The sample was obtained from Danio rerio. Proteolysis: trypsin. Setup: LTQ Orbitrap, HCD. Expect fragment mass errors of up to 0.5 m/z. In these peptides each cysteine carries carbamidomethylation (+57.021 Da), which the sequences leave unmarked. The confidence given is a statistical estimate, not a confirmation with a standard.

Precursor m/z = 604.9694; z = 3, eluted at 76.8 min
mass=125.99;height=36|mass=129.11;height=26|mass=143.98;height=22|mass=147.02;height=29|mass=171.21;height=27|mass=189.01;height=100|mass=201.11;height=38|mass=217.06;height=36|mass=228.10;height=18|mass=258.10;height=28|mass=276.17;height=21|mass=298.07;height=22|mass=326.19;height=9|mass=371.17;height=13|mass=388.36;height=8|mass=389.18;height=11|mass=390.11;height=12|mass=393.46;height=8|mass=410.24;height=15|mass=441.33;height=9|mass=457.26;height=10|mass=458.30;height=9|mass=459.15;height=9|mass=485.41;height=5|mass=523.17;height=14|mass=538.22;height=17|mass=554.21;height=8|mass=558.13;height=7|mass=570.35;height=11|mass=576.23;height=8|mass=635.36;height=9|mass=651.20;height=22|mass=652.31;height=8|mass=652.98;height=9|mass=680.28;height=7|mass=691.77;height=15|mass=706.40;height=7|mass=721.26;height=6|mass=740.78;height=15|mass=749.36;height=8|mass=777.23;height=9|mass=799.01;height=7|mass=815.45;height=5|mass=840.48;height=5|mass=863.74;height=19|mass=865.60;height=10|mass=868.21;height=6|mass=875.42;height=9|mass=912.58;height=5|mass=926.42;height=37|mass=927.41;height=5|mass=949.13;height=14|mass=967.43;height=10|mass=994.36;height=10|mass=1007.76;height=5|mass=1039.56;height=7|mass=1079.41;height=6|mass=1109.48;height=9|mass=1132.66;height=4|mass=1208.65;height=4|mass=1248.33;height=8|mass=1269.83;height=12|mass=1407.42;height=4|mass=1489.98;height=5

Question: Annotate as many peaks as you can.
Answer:
129.11 → y1-H2O
147.02 → y1
189.01 → a2
217.06 → b2
258.10 → y2-H2O
276.17 → y2
298.07 → b3-H2O
371.17 → y3-H2O
389.18 → y3
576.23 → y14^3+
635.36 → y10^2+
691.77 → y11^2+
749.36 → y12^2+
799.01 → y13^2+
863.74 → y14^2+
926.42 → y7
927.41 → y7 13C
1039.56 → y8

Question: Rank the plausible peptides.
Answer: SEVDLETIKDMYLEK (prob. 0.99)

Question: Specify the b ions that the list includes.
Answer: b2.

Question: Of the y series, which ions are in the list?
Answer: y1, y2, y3, y7, y8, y10, y11, y12, y13 and y14.

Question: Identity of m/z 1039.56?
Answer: At m/z 1039.56 the ion is y8, which denotes the last 8 residues (IKDMYLEK), charge 1+.

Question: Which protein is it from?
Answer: Annexin (anxa13, Q6PHG3), residues 276 to 290; number of other genes with the same peptide: 1.